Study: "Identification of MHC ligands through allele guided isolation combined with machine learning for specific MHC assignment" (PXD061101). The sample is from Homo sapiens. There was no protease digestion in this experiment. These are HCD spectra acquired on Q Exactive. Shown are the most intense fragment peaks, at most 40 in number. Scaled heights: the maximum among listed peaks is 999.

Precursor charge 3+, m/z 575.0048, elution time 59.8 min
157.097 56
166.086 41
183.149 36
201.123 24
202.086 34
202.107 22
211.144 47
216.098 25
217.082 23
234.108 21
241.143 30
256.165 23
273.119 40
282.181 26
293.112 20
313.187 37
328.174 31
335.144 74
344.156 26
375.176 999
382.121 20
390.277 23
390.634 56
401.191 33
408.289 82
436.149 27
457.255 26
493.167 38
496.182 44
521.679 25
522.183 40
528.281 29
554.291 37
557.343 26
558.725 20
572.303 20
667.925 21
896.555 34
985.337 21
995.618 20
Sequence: GVVGIKVDKGVVPLAGTN
P(correct): 0.90
Mods: none
Theoretical neutral mass: 1722.0040 Da
Precursor error: -6.6 ppm
Intensity explained: 15%
Species: Homo sapiens
Measured neutral mass: 1721.993 Da
Peak annotations: b2 at 157.097, y2-18 at 216.098, y2-17 at 217.082, y2 at 234.108, b3 at 256.165, y3-18 at 273.119, b4 at 313.187, y4-18 at 344.156, y6-18 at 554.291, y6 at 572.303, b9 at 896.555